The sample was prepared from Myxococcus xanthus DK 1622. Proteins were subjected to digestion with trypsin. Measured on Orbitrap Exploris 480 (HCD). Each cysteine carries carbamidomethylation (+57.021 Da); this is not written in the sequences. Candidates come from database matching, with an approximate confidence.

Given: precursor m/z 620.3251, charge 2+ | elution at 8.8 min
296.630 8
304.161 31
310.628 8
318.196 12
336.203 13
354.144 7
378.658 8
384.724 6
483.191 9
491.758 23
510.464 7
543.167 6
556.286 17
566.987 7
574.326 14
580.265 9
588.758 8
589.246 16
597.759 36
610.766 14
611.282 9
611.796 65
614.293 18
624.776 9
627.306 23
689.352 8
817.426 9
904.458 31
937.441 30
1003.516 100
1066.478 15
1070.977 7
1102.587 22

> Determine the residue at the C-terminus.
That is arginine (R).

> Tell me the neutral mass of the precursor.
1238.636 Da, calculated as (m/z − 1.00728) × 2.

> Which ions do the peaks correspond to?
574.326 is y5 | 689.352 is y6 | 817.426 is y7 | 904.458 is y8 | 1003.516 is y9 | 1102.587 is y10 | 336.203 is b3 | 318.196 is b3-H2O

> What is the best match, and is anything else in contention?
HVVSQDAQSLR - high

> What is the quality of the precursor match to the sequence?
The m/z should be 620.3257 in theory, so the error is -0.9 ppm.